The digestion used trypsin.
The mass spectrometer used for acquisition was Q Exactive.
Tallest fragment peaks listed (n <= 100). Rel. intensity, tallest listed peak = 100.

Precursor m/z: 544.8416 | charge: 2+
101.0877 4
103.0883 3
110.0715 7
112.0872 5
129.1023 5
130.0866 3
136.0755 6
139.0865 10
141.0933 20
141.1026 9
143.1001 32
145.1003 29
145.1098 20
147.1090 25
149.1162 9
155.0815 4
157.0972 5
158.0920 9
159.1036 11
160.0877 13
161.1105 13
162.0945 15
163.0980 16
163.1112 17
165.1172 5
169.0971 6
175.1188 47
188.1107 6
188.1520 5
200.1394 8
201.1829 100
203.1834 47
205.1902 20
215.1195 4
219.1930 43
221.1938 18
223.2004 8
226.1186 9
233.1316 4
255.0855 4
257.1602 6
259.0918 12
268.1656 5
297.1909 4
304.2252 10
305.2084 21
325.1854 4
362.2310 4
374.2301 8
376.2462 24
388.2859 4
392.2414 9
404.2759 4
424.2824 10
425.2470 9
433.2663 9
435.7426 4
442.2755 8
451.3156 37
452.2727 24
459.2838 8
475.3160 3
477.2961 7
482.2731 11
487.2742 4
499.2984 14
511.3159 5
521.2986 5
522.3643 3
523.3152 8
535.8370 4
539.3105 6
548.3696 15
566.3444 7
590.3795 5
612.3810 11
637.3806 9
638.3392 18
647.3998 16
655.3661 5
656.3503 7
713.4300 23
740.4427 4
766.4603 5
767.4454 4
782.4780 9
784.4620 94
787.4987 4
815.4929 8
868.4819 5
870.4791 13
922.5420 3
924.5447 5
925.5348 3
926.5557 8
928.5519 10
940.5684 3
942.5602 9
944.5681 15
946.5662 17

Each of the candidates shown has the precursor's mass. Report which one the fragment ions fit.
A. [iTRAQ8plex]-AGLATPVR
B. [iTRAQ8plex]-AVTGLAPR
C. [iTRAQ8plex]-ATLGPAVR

The answer is [iTRAQ8plex]-ATLGPAVR, option C. Match counts for b and y ions: 5 for A, 5 for B and 10 for C.

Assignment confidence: high, 99%
Annotation:
112.09  imm(R-NH3)
158.09  y1-NH3
175.12  y1
257.16  y2-NH3
376.25  b1
425.25  y4-NH3
442.28  y4
459.28  b2-H2O
477.30  b2
482.27  y5-NH3
499.30  y5
535.84  precursor-H2O++
590.38  b3
612.38  y6
647.40  b4
713.43  y7
787.50  a6
815.49  b6